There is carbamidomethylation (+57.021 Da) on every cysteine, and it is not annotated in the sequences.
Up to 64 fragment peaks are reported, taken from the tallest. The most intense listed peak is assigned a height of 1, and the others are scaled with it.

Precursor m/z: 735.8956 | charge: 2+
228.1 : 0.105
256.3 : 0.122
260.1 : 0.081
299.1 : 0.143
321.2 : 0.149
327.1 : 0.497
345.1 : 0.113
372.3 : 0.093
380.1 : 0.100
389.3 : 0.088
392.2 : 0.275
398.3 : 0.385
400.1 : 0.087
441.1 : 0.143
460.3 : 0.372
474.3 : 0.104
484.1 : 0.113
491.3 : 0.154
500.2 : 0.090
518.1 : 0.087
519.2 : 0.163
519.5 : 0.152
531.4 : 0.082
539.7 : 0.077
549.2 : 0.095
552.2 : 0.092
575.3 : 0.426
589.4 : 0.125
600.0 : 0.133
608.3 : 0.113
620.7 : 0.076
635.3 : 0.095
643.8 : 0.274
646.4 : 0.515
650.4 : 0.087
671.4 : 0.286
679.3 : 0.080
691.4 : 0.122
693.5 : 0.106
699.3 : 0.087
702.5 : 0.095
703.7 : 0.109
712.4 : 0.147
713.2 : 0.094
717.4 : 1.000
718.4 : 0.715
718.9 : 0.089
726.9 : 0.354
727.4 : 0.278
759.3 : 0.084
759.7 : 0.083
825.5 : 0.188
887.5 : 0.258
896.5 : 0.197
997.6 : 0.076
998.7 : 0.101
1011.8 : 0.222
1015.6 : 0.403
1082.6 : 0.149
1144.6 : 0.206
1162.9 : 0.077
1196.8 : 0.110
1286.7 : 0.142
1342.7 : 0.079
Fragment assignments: y_3 +NKK at 389.3, y_4 +A at 460.3, y_5 +D at 575.3, y_6 +A at 646.4, y_8 +QL at 887.5, y_9 +Q at 1015.6, y_10 +E at 1144.6, y_11 2+ +A at 608.3, y_12 +A at 1286.7, y_12 2+ at 643.8, y_13 2+ +A at 679.3, b_3 +LAA at 256.3, b_4 +A at 327.1, b_7 +EQQ at 712.4, b_8 +L at 825.5, b_9 +A at 896.5, b_11 +DA at 1082.6, y_3-NH3 at 372.3, y_9-H2O at 997.6, a_3 at 228.1, parent-H2O 2+ at 726.9
Proposed peptide: LAAAEQQLADANKK (prob. 0.99)
Modifications: none
Error: -4.9 ppm
Share of listed intensity explained: 41%
Cleavages seen: 11 of 13
Protein: Uncharacterized protein (AB1Y20_001598, A0AB34K876)
Residues: 3297-3310
Stretches of unproven order: N12-K14

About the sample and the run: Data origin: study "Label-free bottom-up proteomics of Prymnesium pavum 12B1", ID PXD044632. Taxonomy: Prymnesium parvum. Sample conditions: strain: 12B1; material: lyophilized cell pellet; extract: tryptic peptides (urea/SDS lysate). Protease for the digest: trypsin. Peptides were fragmented with CID and the spectra were recorded on Orbitrap Fusion. Low-resolution MS/MS; allow 0.5 m/z on fragment masses.